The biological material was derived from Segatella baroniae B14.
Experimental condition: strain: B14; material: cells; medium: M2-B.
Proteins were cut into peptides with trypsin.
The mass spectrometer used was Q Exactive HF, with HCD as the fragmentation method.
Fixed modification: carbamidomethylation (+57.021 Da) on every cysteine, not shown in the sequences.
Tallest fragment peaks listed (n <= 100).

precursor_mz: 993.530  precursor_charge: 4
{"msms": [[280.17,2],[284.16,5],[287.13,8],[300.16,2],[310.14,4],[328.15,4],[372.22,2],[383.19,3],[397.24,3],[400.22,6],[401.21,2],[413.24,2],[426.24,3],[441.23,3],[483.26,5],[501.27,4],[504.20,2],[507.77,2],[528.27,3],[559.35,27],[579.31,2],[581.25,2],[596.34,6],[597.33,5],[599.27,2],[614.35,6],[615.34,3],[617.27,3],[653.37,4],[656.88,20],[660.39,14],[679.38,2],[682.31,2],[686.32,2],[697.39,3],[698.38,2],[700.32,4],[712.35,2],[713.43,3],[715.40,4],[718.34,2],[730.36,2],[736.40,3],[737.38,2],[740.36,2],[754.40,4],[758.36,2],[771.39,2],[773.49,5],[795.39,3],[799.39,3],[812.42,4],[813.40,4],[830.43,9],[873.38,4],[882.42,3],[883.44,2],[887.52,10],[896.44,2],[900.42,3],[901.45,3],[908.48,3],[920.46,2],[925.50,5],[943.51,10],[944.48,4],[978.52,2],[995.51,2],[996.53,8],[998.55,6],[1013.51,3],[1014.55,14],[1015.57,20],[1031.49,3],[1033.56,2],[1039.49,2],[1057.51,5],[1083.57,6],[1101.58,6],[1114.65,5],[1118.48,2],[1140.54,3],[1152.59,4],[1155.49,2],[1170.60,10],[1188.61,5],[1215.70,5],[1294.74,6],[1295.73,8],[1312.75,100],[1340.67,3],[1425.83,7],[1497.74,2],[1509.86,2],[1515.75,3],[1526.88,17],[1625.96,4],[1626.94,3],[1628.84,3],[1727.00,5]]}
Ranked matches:
  TGQITLTDLASSPTEISTEDALTVTLPTVQNLTPTTLK, probability 99%
Modified residues: none; Elemental formula: C172H292N42O64; Calculated mass: 3970.0886 Da; Intensity explained: 71%; Taxon: Segatella baroniae
Assigned peaks: 1312.75 (y12), 559.35 (y5), 656.88 (y12^2+), 1526.88 (y14), 1014.55 (b10), 660.39 (y6), 887.52 (y8), 1170.60 (b12-H2O), 943.51 (b9), 830.43 (b8), 287.13 (b3), 1295.73 (y12-NH3), 996.53 (b10-H2O), 1425.83 (y13), 1101.58 (b11), 998.55 (y9-NH3), 614.35 (b6), 1083.57 (b11-H2O), 1294.74 (y12-H2O), 596.34 (b6-H2O), 400.22 (b4), 925.50 (b9-H2O), 483.26 (b5-H2O), 1215.70 (y11), 1188.61 (b12), 1727.00 (y16), 1114.65 (y10), 328.15 (int. PTE), 813.40 (b8-NH3), 310.14 (int. PTE-H2O), 1625.96 (y15), 501.27 (b5), 653.37 (int. PTVQNL), 715.40 (b7), 812.42 (b8-H2O), 1515.75 (b15), 697.39 (b7-H2O), 426.24 (int. PTVQ), 383.19 (b4-NH3), 1628.84 (b16), 528.27 (int. PTEIS), 441.23 (int. PTEI), 1497.74 (b15-H2O), 413.24 (int. TLPT), 372.22 (a4), 300.16 (int. DLA), 1509.86 (y14-NH3)